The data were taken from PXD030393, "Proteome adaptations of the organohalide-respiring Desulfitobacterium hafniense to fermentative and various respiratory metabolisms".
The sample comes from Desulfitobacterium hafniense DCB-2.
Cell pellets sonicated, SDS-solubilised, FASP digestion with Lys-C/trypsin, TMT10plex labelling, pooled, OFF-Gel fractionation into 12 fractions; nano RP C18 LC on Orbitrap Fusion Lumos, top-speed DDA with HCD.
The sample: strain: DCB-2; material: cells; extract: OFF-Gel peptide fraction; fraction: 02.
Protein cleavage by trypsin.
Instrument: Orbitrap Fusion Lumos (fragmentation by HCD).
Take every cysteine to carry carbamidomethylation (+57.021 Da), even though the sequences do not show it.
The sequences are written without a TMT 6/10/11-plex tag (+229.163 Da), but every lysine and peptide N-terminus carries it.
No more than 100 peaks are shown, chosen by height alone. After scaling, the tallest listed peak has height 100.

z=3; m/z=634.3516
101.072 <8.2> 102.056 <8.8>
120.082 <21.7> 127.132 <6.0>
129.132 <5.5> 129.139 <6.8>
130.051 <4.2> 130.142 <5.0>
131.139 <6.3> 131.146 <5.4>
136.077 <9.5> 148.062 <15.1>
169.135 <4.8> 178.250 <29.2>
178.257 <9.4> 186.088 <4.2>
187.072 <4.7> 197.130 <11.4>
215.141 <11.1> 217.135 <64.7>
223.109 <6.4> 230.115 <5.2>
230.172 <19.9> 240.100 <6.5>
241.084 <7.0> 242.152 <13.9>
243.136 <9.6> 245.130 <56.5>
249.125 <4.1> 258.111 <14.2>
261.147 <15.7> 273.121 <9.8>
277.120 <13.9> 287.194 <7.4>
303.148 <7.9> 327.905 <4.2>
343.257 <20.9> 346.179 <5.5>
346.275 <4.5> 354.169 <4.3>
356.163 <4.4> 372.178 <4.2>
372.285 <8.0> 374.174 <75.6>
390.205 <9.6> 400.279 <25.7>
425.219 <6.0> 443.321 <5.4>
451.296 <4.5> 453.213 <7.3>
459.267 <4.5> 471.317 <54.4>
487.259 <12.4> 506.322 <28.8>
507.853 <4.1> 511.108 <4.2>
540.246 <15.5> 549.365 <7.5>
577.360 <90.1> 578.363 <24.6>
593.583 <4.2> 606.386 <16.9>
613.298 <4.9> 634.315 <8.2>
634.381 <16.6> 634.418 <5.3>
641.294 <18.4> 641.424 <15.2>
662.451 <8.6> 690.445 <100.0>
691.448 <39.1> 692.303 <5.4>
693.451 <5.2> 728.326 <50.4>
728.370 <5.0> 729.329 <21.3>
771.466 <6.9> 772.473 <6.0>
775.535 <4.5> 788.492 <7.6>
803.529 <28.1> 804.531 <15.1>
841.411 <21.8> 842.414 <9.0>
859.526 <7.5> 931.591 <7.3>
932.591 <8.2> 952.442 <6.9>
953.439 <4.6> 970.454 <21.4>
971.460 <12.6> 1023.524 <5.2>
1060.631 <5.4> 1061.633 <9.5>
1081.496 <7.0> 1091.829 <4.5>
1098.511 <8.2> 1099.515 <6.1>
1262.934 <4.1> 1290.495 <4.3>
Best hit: IYALLQELSTSYRD, secure, 99%
Modified residues: only the fixed ones; Molecular formula: C83[13C]4H138N19[15N]O27; Calculated mass: 1900.0145 Da; Precursor mass error: +9.7 ppm; Bonds covered: 11 of 13; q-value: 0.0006; Order taken from the database: Y12-D14
Peak annotations:
101.072,Imm-Q
102.056,Imm-E
127.132,tag reporter
129.132,tag reporter
129.139,tag reporter
130.142,tag reporter
131.139,tag reporter
131.146,tag reporter
136.077,Imm-Y
230.172,tag ion
273.121,y2-NH3
343.257,b1
453.213,y3
506.322,b2
540.246,y4
549.365,a3
577.360,b3
578.363,b3 iso1
641.294,y5
662.451,a4
690.445,b4
691.448,b4 iso1
728.326,y6
729.329,y6 iso1
775.535,a5
803.529,b5
804.531,b5 iso1
841.411,y7
842.414,y7 iso1
931.591,b6
932.591,b6 iso1
952.442,y8-H2O
953.439,y8-H2O iso1
970.454,y8
971.460,y8 iso1
1060.631,b7
1081.496,y9-NH3
1098.511,y9
1099.515,y9 iso1